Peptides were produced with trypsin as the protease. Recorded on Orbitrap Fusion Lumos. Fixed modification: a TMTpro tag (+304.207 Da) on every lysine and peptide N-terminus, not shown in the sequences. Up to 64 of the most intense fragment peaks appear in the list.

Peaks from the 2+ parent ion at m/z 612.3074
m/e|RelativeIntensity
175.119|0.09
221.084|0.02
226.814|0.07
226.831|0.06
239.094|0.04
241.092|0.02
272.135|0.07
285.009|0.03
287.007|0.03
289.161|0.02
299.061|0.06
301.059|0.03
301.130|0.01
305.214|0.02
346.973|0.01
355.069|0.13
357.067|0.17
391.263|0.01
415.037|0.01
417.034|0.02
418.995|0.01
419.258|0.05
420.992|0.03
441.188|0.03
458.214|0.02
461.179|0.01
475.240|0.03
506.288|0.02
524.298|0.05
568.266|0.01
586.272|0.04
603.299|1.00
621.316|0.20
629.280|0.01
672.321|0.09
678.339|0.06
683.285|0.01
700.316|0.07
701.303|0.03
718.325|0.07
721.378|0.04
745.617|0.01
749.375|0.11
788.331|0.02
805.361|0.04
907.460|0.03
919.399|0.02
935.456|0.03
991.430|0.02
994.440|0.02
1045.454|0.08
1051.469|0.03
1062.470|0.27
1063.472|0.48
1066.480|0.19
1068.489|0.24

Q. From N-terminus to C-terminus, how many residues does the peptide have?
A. The peptide has 8 residues.

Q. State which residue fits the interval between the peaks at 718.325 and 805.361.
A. A gap of 87.036 fits serine (S), residue mass 87.032.

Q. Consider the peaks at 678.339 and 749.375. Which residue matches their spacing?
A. The interval measures 71.036 and matches alanine (A), residue mass 71.037.

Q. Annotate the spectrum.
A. 175.119 -> y1, 289.161 -> y2, 475.240 -> y3, 603.299 -> y5, 718.325 -> y6, 805.361 -> y7, 419.258 -> b1, 506.288 -> b2, 621.316 -> b3, 678.339 -> b4, 749.375 -> b5, 935.456 -> b6, 272.135 -> y2-NH3, 458.214 -> y3-NH3, 586.272 -> y5-NH3, 701.303 -> y6-NH3, 788.331 -> y7-NH3, 391.263 -> a1, 721.378 -> a5, 907.460 -> a6, 301.130 -> int. WN, 305.214 -> intact tag

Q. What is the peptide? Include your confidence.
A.
* NSN[Deamidated]GAWNR (confident)

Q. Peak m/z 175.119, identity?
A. For m/z 175.119, the assignment is y1: the last residue (R), charge 1+.

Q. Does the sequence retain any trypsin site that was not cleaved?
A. There are none.